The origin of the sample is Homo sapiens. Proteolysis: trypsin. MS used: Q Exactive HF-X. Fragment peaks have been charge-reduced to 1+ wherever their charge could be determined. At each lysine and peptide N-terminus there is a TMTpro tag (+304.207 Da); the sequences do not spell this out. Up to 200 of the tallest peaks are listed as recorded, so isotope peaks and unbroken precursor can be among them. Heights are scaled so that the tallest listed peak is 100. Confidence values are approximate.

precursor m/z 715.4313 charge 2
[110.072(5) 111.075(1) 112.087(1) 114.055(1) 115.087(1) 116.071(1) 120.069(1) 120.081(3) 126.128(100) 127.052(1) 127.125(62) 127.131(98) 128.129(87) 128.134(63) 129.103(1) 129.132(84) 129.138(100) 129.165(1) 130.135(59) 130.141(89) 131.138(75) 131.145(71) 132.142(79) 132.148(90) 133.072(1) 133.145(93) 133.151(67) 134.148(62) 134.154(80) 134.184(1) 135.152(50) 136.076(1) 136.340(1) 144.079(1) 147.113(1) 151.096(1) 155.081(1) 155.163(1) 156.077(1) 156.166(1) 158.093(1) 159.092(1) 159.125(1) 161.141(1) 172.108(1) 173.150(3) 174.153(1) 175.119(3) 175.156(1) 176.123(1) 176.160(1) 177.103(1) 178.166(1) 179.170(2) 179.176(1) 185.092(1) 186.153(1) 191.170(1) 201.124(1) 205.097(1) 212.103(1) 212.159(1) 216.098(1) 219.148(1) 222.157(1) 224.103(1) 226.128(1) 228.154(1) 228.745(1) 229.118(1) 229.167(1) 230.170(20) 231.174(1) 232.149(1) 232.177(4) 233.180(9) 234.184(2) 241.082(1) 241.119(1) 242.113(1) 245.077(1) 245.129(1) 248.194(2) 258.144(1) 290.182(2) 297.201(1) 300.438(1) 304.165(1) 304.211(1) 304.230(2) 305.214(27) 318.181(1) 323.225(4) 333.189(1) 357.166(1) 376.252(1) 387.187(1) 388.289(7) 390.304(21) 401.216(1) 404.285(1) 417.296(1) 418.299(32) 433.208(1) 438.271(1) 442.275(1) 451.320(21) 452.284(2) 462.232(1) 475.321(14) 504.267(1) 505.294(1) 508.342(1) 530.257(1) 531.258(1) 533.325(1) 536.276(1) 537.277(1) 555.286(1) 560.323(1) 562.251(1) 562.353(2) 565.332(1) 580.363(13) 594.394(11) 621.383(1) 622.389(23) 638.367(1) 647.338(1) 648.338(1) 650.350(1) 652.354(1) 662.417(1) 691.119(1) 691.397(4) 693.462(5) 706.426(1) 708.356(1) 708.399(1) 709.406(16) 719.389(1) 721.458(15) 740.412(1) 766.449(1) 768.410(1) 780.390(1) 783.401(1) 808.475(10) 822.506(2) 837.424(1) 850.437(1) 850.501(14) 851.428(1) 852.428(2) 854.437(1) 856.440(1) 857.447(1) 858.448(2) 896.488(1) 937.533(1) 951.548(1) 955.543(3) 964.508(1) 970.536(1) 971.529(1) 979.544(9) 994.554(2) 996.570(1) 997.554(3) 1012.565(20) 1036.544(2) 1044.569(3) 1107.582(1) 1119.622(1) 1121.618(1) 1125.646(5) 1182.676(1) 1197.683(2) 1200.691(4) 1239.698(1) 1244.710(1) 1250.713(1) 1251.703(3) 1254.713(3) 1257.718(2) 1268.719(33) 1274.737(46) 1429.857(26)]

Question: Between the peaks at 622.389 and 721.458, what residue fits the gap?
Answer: The match is valine (V): gap 99.069, residue mass 99.068.

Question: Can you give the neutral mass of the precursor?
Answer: Mass (neutral) 1428.848 Da, computed as (m/z − 1.00728) × 2.

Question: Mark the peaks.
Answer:
  120.081 imm. F
  126.128 reporter ion
  127.125 reporter ion
  127.131 reporter ion
  128.129 reporter ion
  128.134 reporter ion
  129.132 reporter ion
  129.138 reporter ion
  130.135 reporter ion
  130.141 reporter ion
  131.138 reporter ion
  131.145 reporter ion
  132.142 reporter ion
  132.148 reporter ion
  133.145 reporter ion
  133.151 reporter ion
  134.148 reporter ion
  134.154 reporter ion
  135.152 reporter ion
  177.103 int GF-CO
  201.124 int VE-CO
  205.097 int GF
  229.118 int VE
  304.165 int GFV
  305.214 intact tag
  390.304 a1
  418.299 b1
  433.208 int GFVE
  451.320 y1
  475.321 b2
  562.353 y2-H2O
  580.363 y2
  594.394 a3
  622.389 b3
  691.397 y3-H2O
  693.462 a4
  706.426 parent-H2O++
  709.406 y3
  721.458 b4
  808.475 y4
  822.506 a5
  850.501 b5
  937.533 y5-H2O
  951.548 a6
  955.543 y5
  979.544 b6
  994.554 y6-H2O
  1012.565 y6
  1429.857 parent

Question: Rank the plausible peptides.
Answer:
#1 IGFVEEK [0.99]

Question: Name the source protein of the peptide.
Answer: PDZ and LIM domain protein 5 (PDLIM5, Q96HC4), residues 456 to 462.

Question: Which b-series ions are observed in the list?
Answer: b1, b2, b3, b4, b5 and b6.

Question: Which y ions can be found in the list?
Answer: y1, y2, y3, y4, y5 and y6.